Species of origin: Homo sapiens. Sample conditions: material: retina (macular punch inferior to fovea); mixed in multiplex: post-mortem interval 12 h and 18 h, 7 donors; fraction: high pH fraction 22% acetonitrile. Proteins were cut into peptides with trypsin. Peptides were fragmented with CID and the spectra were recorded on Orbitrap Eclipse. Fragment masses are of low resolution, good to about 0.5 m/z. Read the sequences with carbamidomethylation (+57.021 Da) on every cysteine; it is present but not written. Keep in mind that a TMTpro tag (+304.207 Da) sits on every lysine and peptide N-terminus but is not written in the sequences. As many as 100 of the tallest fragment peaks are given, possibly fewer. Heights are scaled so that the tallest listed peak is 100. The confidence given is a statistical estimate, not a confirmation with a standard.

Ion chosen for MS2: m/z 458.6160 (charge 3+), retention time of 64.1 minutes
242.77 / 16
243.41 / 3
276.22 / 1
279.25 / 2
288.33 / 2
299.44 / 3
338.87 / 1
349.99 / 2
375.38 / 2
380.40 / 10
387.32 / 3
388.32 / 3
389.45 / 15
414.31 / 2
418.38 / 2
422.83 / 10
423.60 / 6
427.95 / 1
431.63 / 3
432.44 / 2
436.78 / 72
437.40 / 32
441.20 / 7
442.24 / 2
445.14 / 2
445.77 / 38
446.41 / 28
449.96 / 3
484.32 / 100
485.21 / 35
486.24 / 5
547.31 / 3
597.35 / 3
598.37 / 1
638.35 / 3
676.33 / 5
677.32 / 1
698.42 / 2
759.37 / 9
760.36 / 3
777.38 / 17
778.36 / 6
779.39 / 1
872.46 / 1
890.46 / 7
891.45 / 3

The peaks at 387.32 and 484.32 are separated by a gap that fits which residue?
Observed 97.00, residue mass 97.05, matched to proline (P).

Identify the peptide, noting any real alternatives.
LEETLPVIR
Confidence in the match: 99%
Next best: none found

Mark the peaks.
[(242.77, "y4++"), (299.44, "y5++"), (380.40, "b4-H2O++"), (387.32, "y3"), (389.45, "b4++"), (436.78, "b5-H2O++"), (445.77, "b5++"), (484.32, "y4"), (485.21, "y4 isotope"), (547.31, "b2"), (597.35, "y5"), (598.37, "y5 isotope"), (676.33, "b3"), (677.32, "b3 isotope"), (698.42, "y6"), (759.37, "b4-H2O"), (760.36, "b4-H2O isotope"), (777.38, "b4"), (778.36, "b4 isotope"), (890.46, "b5"), (891.45, "b5 isotope")]

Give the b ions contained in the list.
b2, b3, b4 and b5.

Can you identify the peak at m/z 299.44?
At m/z 299.44: y5++, corresponding to the last 5 residues (LPVIR), charge 2+.

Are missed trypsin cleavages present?
No, none.

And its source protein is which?
ATPase GET3 (GET3, O43681), residues 222 to 230.